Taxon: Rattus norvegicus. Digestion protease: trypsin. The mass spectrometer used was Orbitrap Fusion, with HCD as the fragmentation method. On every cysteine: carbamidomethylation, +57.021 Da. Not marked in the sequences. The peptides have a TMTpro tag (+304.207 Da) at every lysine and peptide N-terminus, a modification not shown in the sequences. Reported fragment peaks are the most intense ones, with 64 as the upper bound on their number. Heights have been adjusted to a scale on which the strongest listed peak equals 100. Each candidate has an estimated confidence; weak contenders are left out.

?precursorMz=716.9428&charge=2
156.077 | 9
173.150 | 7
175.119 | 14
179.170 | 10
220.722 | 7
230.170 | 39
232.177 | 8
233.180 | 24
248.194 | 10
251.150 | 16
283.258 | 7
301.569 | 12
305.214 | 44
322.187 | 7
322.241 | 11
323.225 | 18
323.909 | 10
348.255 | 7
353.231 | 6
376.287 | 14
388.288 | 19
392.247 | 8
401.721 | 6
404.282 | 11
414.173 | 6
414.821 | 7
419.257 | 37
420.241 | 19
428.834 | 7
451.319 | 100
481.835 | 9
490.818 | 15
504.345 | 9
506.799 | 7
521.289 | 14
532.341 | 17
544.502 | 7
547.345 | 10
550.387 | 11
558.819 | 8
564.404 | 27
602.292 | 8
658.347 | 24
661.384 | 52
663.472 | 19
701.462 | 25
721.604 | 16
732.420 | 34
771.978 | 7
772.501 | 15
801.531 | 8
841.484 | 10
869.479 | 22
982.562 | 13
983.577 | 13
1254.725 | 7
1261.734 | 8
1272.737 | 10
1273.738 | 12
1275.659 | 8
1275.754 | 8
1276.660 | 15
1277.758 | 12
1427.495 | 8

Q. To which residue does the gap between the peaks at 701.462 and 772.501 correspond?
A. A gap of 71.039 fits alanine (A), residue mass 71.037.

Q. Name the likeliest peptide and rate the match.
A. NLEAHLK - secure

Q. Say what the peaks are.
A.
y1 +K: 451.319
y2 +L: 564.404
y3 +H: 701.462
y4 +A: 772.501
b1 +N: 419.257
b2 +L: 532.341
b3 +E: 661.384
b4 +A: 732.420
b5 +H: 869.479
b6 +L: 982.562
a2: 504.345
a5: 841.484
AHL internal: 322.187
whole tag: 305.214